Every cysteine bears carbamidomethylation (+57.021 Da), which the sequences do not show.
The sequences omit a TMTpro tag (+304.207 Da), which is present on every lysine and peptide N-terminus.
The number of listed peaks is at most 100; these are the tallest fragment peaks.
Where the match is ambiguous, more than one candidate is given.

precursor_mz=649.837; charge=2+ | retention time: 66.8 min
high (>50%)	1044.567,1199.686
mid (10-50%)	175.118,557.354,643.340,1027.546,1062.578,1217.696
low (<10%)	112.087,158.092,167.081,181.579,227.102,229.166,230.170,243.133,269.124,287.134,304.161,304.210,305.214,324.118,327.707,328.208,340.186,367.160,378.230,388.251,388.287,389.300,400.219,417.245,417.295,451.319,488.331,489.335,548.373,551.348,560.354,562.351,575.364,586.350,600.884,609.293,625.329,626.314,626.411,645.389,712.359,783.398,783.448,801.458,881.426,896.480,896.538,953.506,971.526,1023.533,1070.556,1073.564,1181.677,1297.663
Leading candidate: LAS[Phospho]PELER - 99%
Theoretical neutral mass: 1297.6604 Da; Explained intensity: 20%; Bond coverage: 5 of 7; Precursor neutral mass: 1297.659 Da; Residues the ladder does not order: L1-A2, P4-E5
Marked peaks:
643.340 y(5)
175.118 y(1)
417.245 y(3)
783.398 y(7)-H3PO4
304.161 y(2)
489.335 b(2)
626.314 y(5)-NH3
400.219 y(3)-NH3
712.359 y(6)-H3PO4
305.214 cleaved tag
287.134 y(2)-NH3
158.092 y(1)-NH3
112.087 imm(R-NH3)
625.329 y(5)-H2O

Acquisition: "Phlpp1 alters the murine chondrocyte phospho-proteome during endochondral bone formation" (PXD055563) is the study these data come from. The sample is from Mus musculus. Recorded for this sample: material: chondrocytes; extract: phosphopeptide enriched (Fe-NTA); fraction: 12. Proteolytic enzyme: trypsin. Data were collected on Orbitrap Fusion Lumos.